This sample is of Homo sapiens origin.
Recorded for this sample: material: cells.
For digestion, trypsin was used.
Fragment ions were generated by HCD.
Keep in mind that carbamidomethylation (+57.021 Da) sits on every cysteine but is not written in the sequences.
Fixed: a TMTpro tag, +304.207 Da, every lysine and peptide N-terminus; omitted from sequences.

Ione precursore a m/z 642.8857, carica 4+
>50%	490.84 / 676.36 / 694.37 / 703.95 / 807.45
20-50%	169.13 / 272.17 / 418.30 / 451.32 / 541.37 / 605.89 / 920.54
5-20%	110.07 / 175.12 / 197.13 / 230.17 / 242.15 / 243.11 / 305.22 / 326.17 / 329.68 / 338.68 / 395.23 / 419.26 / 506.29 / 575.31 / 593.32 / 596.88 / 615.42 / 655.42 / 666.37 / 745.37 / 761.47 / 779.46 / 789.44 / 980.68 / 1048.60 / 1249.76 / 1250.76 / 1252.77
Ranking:
1. NSSTIIQNPVETPKK (confident)
Modifications: only the fixed ones; Elemental formula: C95[13C]21H197N23[15N]6O34; Calculated monoisotopic mass: 2567.5104 Da; Intensity explained: 78%; From protein: Coilin (COIL, P38432); Organism: Homo sapiens
Labelled peaks:
169.13	int. PV-CO
197.13	int. PV
242.15	int. IQ
243.11	int. QN
305.22	intact tag
326.17	int. PVE
419.26	b_1
451.32	y_1
490.84	y_3++
506.29	b_2
541.37	y_4++
575.31	b_3-H2O
593.32	b_3
596.88	y_5-H2O++
605.89	y_5++
655.42	y_6++
666.37	a_4
676.36	b_4-H2O
694.37	b_4
703.95	y_7++
779.46	a_5
789.44	b_5-H2O
807.45	b_5
920.54	b_6
980.68	y_3
1048.60	b_7